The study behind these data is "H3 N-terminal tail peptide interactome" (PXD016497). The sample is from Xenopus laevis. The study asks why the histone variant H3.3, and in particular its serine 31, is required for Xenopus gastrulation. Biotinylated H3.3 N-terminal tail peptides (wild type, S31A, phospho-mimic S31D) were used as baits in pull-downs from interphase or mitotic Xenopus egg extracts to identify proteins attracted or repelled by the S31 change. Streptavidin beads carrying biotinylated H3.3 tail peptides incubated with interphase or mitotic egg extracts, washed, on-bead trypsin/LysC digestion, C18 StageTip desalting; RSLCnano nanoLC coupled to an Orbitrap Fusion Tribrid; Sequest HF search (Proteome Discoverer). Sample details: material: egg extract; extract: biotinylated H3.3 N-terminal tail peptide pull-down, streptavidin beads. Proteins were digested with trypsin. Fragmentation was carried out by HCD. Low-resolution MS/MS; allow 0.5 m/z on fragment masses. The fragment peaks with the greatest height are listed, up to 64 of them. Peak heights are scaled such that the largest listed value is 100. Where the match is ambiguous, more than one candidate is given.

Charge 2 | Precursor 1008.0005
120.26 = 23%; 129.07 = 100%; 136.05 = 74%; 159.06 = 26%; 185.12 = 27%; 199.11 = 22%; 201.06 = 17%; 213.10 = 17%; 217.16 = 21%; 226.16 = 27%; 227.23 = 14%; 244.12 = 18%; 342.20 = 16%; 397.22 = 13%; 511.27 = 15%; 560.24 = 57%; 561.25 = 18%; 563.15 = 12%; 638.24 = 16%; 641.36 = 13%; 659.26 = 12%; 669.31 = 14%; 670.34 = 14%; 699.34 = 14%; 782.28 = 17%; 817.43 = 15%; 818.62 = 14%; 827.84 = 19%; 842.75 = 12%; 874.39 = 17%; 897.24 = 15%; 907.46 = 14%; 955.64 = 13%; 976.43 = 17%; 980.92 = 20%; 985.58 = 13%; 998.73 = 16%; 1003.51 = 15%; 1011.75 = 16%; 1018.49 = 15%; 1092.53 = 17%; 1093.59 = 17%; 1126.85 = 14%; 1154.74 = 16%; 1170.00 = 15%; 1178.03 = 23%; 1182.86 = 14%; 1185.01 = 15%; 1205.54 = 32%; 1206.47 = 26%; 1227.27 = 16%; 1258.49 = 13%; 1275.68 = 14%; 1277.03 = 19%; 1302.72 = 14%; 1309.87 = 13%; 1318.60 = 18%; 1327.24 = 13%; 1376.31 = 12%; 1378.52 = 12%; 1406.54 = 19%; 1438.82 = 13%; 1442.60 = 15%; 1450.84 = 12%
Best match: FFTDWIISMGASVPAASSK
Confidence in the match: good, 90%
Intensity explained: 32%; Backbone bonds with an ion: 8 of 18; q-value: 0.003; Protein match: STI1 domain-containing protein (XELAEV_18023555mg, A0A974D4C8); Protein positions: 30-48; Neutral mass: 2013.986 Da; Residues the ladder does not order: F1-D4, S8-M9, A11-S12, P14-K19
Fragment matches: 560.24 -> y6+ | 659.26 -> y7+ | 817.43 -> y9+ | 874.39 -> y10+ | 1092.53 -> y12+ | 1205.54 -> y13+ | 1318.60 -> y14+ | 511.27 -> b4+ | 129.07 -> y1-H2O+ | 641.36 -> y7-H2O+ | 669.31 -> a5+ | 782.28 -> a6+ | 159.06 -> immonium W | 561.25 -> y6+ isotope | 1206.47 -> y13+ isotope